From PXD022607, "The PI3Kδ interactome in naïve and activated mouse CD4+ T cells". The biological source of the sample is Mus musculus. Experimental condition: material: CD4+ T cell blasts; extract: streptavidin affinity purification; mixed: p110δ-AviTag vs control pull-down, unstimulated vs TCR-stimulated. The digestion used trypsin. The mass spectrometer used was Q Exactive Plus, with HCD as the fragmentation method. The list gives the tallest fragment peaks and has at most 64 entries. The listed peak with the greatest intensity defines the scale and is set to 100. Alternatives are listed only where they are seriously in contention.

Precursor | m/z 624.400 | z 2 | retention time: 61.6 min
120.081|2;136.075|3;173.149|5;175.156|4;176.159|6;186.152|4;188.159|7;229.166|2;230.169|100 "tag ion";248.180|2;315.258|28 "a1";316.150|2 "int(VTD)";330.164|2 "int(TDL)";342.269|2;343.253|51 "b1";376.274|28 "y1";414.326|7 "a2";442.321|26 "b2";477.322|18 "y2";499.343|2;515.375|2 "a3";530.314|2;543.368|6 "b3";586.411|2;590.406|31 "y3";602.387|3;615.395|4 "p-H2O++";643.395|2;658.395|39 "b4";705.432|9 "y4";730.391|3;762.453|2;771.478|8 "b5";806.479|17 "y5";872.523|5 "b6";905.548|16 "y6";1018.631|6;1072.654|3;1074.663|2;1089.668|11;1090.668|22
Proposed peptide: [TMT6plex]-LVTDLTK[TMT6plex]
Match confidence: very strong, 99%
Competing matches: none found
Explained intensity: 80%; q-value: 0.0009